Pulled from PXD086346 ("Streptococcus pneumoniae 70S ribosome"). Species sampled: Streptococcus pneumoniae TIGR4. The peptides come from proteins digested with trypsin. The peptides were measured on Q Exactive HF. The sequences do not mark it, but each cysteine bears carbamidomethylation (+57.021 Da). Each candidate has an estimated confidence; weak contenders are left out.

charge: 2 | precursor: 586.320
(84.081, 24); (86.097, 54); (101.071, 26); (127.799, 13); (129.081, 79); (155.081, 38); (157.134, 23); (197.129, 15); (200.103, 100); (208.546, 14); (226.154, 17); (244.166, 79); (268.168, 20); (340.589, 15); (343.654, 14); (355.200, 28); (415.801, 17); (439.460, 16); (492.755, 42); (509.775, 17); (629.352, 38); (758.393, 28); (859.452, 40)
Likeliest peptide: GAALTEGSIQPK
Estimated probability: 0.90
Formula: C50H86N14O18 | Monoisotopic mass: 1170.6245 Da | Bonds covered: 3 of 11 | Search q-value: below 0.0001 | Protein match: DNA-directed RNA polymerase subunit beta' (rpoC, Q97NQ8) | Neutral mass: 1170.625 Da | Residues whose order the peaks leave open: G1-A3, T5-Q10, P11-K12
Peak annotations:
84.081 Imm-K-NH3
86.097 Imm-L/I
101.071 a(2)
200.103 b(3)
226.154 y(2)-H2O
244.166 y(2)
355.200 y(3)-NH3
859.452 y(8)